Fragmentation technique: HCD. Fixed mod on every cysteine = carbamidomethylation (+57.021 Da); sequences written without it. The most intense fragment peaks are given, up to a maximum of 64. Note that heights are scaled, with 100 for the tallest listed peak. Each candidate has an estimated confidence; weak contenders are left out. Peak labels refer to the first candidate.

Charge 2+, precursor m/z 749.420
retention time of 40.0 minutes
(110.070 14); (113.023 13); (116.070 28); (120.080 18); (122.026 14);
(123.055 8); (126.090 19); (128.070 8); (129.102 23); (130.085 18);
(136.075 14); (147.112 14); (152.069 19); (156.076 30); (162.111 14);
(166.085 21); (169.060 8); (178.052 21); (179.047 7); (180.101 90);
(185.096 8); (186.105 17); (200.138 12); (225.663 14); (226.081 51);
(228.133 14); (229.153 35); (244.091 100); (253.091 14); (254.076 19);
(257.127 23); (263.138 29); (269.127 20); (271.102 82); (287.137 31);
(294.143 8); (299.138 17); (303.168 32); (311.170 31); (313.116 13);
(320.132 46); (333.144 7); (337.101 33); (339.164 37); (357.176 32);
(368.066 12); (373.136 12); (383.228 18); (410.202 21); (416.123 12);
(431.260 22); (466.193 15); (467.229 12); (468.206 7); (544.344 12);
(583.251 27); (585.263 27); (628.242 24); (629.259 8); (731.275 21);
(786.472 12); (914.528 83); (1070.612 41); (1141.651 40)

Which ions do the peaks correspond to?
y(1)+ +K 147.112; y(4)+ +NVA 431.260; y(5)+ +L 544.344; y(7)+ +EI 786.472; y(9)+ +GA 914.528; y(11)+ +GV 1070.612; y(12)+ +A 1141.651; b(2)+ +EN 244.091; b(3)+ +I 357.176; y(1)-H2O+ 129.102; y(1)-NH3+ 130.085; y(2)-H2O+ 200.138; b(2)-H2O+ 226.081; b(3)-H2O+ 339.164; b(4)-H2O+ 410.202; b(5)-H2O+ 467.229; b(5)-NH3+ 468.206; internal AGV 228.133

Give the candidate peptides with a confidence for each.
ENIAGVGAEILNVAK
Reliability: almost certain

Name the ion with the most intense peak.
m/z 244.091 = b(2)+; the first 2 residues (EN), charge 1+.